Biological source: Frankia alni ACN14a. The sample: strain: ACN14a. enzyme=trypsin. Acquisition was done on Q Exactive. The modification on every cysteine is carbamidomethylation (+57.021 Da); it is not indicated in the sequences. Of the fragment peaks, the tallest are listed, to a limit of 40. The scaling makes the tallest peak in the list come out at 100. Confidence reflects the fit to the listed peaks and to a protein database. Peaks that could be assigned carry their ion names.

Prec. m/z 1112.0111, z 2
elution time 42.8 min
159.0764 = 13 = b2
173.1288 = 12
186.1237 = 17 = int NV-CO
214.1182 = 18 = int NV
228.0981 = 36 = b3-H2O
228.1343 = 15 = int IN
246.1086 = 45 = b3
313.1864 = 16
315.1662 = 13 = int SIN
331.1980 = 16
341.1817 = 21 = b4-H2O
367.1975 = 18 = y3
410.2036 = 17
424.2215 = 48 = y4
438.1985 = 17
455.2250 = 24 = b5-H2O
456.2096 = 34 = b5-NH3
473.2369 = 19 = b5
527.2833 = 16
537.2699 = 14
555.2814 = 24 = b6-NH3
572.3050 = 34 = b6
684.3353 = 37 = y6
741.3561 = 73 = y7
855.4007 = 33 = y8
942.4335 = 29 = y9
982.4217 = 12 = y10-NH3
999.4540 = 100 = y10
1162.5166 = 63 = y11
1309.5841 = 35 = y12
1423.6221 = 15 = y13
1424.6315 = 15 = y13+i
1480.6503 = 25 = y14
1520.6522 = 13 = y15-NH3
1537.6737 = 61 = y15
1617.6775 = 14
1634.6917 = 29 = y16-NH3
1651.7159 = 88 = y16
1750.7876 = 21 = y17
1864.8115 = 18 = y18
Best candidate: TGSINVNGGNFYGSNGPYGGYK
Probability correct: 99%
Molecular formula: C98H139N27O33 | Monoisotopic mass: 2222.0029 Da | Precursor mass error: +2.2 ppm | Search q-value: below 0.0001 | Source protein: Aldehyde dehydrogenase (FRAAL0315, Q0RTV7) | Taxon: Frankia alni | Observed mass: 2222.008 Da | Stretches of unproven order: T1-G2, P17-Y18, G20-K22